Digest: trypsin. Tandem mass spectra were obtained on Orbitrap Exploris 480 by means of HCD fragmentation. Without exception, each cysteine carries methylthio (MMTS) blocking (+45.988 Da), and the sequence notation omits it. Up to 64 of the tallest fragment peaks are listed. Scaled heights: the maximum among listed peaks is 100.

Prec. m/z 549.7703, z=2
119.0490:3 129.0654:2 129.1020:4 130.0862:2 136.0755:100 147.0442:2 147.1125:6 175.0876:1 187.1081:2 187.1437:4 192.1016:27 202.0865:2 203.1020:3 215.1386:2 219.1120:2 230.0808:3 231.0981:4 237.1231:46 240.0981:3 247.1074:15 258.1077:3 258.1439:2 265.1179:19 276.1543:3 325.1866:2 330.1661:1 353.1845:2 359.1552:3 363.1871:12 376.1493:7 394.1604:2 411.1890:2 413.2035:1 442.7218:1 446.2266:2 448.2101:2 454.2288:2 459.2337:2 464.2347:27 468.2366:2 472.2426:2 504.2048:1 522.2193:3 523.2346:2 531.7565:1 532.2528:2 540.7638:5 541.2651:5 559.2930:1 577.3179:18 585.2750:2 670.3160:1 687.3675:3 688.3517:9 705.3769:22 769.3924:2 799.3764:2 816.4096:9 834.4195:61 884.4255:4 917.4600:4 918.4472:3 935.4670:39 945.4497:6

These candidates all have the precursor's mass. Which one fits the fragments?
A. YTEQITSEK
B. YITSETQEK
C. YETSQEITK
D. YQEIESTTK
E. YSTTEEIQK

A fits best. b and y ions matched: 12 for A, 4 for B, 5 for C, 3 for D and 3 for E.

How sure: secure, 99%
Fragment ions: 129.1020 = y1-18 | 130.0862 = y1-17 | 136.0755 = Imm-Y | 147.1125 = y1 | 203.1020 = internal-TE-28 | 231.0981 = internal-TE | 237.1231 = a2 | 240.0981 = internal-EQ-18 | 247.1074 = b2-18 | 258.1077 = internal-EQ | 258.1439 = y2-18 | 265.1179 = b2 | 276.1543 = y2 | 359.1552 = internal-TEQ | 363.1871 = y3 | 376.1493 = b3-18 | 394.1604 = b3 | 446.2266 = y4-18 | 459.2337 = y8-18^2+ | 464.2347 = y4 | 468.2366 = y8^2+ | 472.2426 = internal-TEQI | 504.2048 = b4-18 | 522.2193 = b4 | 540.7638 = precursor-18^2+ | 541.2651 = precursor-18^2+ iso1 | 577.3179 = y5 | 687.3675 = y6-18 | 688.3517 = y6-17 | 705.3769 = y6 | 816.4096 = y7-18 | 834.4195 = y7 | 917.4600 = y8-18 | 918.4472 = y8-17 | 935.4670 = y8
Apparently also in the isolation window: TLDALHSGER, charge 2, m/z 549.78; its peaks: 215.1386 = b2 | 330.1661 = b3 | 585.2750 = y5 | 769.3924 = y7 | 884.4255 = y8